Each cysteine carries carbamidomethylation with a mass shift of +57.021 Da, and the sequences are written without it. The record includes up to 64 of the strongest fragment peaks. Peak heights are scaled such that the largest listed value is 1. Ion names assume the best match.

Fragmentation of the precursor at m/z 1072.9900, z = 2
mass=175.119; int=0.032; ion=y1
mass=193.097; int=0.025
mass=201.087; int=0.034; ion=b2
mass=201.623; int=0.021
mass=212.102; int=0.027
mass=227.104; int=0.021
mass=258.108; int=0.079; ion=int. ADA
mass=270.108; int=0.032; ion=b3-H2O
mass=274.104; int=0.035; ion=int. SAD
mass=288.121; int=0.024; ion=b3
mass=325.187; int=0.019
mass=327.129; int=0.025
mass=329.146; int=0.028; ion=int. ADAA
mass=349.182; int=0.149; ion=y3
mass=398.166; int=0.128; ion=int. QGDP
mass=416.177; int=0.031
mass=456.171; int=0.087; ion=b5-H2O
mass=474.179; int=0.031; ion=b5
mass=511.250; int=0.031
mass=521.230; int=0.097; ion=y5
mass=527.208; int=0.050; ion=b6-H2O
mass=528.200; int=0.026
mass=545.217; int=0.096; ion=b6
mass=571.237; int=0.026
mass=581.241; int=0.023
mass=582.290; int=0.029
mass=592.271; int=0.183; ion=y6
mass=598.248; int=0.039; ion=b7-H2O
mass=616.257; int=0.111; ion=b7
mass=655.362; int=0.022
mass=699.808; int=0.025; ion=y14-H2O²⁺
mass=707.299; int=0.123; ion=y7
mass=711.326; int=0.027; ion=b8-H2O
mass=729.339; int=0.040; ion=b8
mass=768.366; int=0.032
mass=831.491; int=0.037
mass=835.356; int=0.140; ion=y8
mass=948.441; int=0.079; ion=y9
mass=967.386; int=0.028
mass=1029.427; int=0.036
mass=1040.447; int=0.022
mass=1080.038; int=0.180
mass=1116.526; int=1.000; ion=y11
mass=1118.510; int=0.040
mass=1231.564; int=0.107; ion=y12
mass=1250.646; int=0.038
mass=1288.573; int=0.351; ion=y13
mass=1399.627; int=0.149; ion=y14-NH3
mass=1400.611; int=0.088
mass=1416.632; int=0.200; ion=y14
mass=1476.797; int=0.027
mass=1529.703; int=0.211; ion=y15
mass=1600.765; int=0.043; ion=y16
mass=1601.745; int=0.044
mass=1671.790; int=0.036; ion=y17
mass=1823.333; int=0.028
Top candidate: AESADAALQGDPALQDAGDSSR (0.99)
PTMs: none
Chemical formula: C85H137N27O38
Theoretical neutral mass: 2143.9618 Da
Precursor mass error: +1.7 ppm
From protein: Glycophorin-C (GYPC, P04921)
Position in protein: 102-123
Organism: Homo sapiens

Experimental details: Species sampled: Homo sapiens. The sample: material: saphenous vein tissue; clinical group: varicose vein; extract: 0.5 M NaCl extract. Ions fragmented via HCD.